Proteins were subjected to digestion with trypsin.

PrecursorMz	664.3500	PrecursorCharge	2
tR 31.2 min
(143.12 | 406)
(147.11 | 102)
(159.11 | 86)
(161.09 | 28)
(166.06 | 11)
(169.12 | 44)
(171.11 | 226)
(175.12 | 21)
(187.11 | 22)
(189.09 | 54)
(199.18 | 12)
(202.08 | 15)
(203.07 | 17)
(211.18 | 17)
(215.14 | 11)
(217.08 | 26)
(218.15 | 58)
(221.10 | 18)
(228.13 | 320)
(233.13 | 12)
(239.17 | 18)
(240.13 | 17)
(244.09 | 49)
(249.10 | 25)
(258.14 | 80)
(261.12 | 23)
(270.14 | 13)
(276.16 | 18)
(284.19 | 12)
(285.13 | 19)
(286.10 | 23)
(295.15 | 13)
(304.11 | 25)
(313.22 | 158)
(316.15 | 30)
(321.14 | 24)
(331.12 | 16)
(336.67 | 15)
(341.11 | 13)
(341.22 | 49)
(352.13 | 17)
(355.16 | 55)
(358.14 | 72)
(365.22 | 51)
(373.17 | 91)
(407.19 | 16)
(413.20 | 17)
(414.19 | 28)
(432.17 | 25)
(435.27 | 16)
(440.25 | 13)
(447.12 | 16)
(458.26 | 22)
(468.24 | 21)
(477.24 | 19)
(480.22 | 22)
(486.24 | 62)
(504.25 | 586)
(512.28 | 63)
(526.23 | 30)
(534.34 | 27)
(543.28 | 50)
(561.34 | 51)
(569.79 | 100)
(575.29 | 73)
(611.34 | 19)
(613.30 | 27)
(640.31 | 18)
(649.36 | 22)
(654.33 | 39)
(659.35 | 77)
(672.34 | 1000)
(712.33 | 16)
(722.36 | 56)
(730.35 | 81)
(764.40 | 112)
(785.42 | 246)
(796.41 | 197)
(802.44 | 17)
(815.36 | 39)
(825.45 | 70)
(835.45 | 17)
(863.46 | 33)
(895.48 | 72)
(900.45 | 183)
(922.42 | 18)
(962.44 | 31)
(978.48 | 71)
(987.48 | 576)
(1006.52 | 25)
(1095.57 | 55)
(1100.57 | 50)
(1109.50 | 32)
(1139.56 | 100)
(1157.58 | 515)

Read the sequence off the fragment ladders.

The precursor at m/z 664.3500, charge 2+, has a neutral mass of 1326.685 Da.

Starting from water plus a proton (19.018), the y series reads from the C-terminus:
y1 147.11: +128.09 = K
y2 276.16: +129.05 = E
y3 407.19: +131.03 = M
y4 504.25: +97.06 = P
y5 575.29: +71.04 = A
y6 672.34: +97.05 = P
y7 785.42: +113.08 = L/I
y8 900.45: +115.03 = D
y9 987.48: +87.03 = S
y10 1100.57: +113.09 = L/I
y11 1157.58: +57.01 = G
Subtract the last y ion from the whole peptide (MH+): 170.11 = a gap that may be A + V, or G + L/I (this step gives no order)

Reading the b ions from the N-terminus, with a proton (1.007) as the start:
b2 171.11: +170.10 = a gap that may be A + V, or G + L/I (this step gives no order)
b3 228.13: +57.02 = G
b4 341.22: +113.09 = L/I
b6 543.28: +202.06 = a gap that may be A + M, or C + V, or D + S (this step gives no order)

Putting the steps together: [gap 170.10]GLSDLPAPMEK. This is not a full sequence. Leu and Ile weigh the same, so both are written L.

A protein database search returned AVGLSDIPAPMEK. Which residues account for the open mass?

Gap 170.10 -> AV (170.106)
The peptide's calculated mass is 1326.685 Da.

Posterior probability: 99%
Marked peaks: 143.12 is a(2) | 147.11 is y(1) | 171.11 is b(2) | 203.07 is internal SD | 228.13 is b(3) | 258.14 is y(2)-H2O | 276.16 is y(2) | 313.22 is a(4) | 316.15 is internal LSD | 336.67 is y(6)^2+ | 341.22 is b(4) | 358.14 is internal PME | 373.17 is internal GLSD | 407.19 is y(3) | 413.20 is internal SDIP | 486.24 is y(4)-H2O | 504.25 is y(4) | 526.23 is internal PAPME | 543.28 is b(6) | 575.29 is y(5) | 654.33 is y(6)-H2O | 672.34 is y(6) | 785.42 is y(7) | 900.45 is y(8) | 987.48 is y(9) | 1100.57 is y(10) | 1139.56 is y(11)-H2O | 1157.58 is y(11)